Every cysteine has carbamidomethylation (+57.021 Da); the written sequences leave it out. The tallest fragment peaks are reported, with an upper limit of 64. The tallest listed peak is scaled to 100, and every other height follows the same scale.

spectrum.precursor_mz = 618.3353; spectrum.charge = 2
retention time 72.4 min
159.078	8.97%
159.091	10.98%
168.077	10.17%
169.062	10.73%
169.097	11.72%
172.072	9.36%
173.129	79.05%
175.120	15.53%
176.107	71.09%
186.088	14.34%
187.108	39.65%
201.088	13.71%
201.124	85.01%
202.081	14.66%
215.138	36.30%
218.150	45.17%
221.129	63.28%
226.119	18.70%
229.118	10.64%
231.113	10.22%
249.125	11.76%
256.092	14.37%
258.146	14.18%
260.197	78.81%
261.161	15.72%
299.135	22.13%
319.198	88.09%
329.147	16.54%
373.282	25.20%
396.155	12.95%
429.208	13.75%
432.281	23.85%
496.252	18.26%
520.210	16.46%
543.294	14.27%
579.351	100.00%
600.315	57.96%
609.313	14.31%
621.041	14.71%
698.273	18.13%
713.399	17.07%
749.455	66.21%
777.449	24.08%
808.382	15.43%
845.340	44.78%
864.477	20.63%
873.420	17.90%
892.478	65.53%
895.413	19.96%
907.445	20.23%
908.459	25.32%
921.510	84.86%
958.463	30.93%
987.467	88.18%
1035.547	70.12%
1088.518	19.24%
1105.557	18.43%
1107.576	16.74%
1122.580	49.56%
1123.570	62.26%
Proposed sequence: LSNGDGIFLTAK
Confidence in the match: 99%
Elemental formula: C55H90N14O18; Mass error: +0.2 ppm; Bonds covered: 9 of 11; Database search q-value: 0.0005; From protein: PBP domain-containing protein (THAPSDRAFT_262506, B8C2R7); Observed mass: 1234.656 Da; Residues the ladder does not order: G6-I7, A11-K12
Assignments:
218.150  y2
319.198  y3
432.281  y4
579.351  y5
749.455  y7
864.477  y8
921.510  y9
1035.547  y10
1122.580  y11
201.124  b2
1105.557  y11-NH3
173.129  a2

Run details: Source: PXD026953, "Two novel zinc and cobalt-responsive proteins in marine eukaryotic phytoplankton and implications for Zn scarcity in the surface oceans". The protein sample was treated with trypsin for digestion. The data come from Q Exactive.